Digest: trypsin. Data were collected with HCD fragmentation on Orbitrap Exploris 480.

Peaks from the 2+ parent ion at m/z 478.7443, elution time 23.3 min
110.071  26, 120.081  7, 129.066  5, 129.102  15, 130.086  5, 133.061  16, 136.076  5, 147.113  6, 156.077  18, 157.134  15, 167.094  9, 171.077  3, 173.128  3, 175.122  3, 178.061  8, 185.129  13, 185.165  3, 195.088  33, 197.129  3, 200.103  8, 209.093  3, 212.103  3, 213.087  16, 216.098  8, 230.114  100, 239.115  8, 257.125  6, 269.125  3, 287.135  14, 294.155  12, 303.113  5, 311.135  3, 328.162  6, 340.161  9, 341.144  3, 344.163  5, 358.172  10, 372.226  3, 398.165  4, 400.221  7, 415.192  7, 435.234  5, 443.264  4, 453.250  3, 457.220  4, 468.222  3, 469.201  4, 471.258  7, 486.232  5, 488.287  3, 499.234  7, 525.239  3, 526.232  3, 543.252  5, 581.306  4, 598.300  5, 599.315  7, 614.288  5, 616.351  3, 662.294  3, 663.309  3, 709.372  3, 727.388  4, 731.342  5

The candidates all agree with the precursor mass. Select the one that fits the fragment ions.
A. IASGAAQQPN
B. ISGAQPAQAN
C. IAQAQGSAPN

Choose A, IASGAAQQPN.

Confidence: 99%
Peaks accounted for: 133.061: y1 | 230.114: y2 | 358.172: y3 | 486.232: y4 | 185.129: b2 | 400.221: b5 | 471.258: b6 | 599.315: b7 | 212.103: y2-H2O | 213.087: y2-NH3 | 340.161: y3-H2O | 341.144: y3-NH3 | 468.222: y4-H2O | 469.201: y4-NH3 | 453.250: b6-H2O | 581.306: b7-H2O | 157.134: a2 | 372.226: a5 | 443.264: a6 | 200.103: internal-GAA | 216.098: internal-ASG | 287.135: internal-ASGA | 328.162: internal-AQQ